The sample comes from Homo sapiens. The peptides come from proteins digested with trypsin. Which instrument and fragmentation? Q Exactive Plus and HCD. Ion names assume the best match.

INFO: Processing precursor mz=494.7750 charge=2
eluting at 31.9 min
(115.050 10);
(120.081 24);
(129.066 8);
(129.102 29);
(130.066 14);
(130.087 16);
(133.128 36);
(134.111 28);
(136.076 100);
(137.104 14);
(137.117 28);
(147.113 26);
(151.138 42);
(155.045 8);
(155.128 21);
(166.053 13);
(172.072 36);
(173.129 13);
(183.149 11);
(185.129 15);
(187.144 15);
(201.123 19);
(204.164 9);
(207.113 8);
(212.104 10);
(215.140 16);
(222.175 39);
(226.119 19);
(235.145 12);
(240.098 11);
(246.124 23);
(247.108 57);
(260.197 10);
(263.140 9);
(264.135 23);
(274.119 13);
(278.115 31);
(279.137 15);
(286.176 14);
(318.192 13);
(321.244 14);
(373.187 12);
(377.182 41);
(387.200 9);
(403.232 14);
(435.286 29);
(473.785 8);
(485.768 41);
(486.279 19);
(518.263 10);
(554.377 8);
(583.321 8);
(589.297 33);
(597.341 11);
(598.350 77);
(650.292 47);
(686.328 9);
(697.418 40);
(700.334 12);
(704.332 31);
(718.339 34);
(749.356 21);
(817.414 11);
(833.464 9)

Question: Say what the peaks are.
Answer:
y1	151.138
y2	222.175
y3	321.244
y4	435.286
y5	598.350
y6	697.418
y1-H2O	133.128
y1-NH3	134.111
y2-H2O	204.164
b2-H2O	274.119
b3-H2O	373.187
b5-H2O	650.292
b6-H2O	749.356
a2	264.135
precursor-H2O++	485.768
int. VYN	377.182
Imm-Y	136.076

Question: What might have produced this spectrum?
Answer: QYVYNVAK(+4.03)
Probability: 99%

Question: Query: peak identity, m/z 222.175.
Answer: Identity of m/z 222.175: y2 - the last 2 residues (AK), charge 1+.

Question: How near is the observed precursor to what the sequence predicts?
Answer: Using the theoretical m/z of 494.7736, one obtains an error of +2.7 ppm.

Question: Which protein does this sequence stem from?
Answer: Isovaleryl-CoA dehydrogenase, mitochondrial (IVD, P26440), residues 341 to 348.